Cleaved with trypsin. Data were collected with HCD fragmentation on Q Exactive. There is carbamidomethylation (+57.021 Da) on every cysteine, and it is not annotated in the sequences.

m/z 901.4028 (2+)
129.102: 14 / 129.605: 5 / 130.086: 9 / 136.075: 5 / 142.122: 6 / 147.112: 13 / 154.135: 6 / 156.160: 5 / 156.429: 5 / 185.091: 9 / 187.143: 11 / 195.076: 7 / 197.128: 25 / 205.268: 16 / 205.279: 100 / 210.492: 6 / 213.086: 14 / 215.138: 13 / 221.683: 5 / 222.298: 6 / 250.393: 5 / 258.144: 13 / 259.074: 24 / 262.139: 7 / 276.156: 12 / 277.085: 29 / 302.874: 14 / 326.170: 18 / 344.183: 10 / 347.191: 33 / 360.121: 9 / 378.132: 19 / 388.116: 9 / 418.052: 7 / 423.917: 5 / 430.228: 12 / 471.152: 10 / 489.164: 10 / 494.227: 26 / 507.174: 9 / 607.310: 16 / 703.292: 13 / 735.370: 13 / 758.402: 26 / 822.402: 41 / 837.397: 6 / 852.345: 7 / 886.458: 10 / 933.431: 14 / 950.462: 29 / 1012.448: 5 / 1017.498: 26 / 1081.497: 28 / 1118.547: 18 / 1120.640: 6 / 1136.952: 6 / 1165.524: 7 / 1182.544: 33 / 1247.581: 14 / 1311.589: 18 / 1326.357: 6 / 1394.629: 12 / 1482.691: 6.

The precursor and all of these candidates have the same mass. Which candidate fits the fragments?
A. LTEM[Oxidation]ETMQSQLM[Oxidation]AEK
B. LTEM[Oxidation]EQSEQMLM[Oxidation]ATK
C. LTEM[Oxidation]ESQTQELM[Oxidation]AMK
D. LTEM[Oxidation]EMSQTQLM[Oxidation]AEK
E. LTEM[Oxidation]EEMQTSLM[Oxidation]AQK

LTEM[Oxidation]ETMQSQLM[Oxidation]AEK (A). Matches (b and y ions) = 14 for A, 5 for B, 5 for C, 10 for D and 5 for E.

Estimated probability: 99%
Annotation: y1 (147.11), y2 (276.16), y3 (347.19), y4 (494.23), y5 (607.31), y6 (735.37), y7 (822.40), y8 (950.46), y9 (1081.50), y10 (1182.54), y11 (1311.59), b2 (215.14), b3 (344.18), b7 (852.35), y1-H2O (129.10), y1-NH3 (130.09), y2-H2O (258.14), y4-CH4SO (430.23), y7-CH4SO (758.40), y8-CH4SO (886.46), y8-NH3 (933.43), y9-CH4SO (1017.50), y10-CH4SO (1118.55), y10-NH3 (1165.52), y12-CH4SO (1394.63), b2-H2O (197.13), b3-H2O (326.17), b6-H2O (703.29), a2 (187.14), EM[Oxidation]-H2O internal (259.07), EM[Oxidation] internal (277.09), TEM[Oxidation]-H2O internal (360.12), TEM[Oxidation] internal (378.13), TEM[Oxidation]E internal (507.17)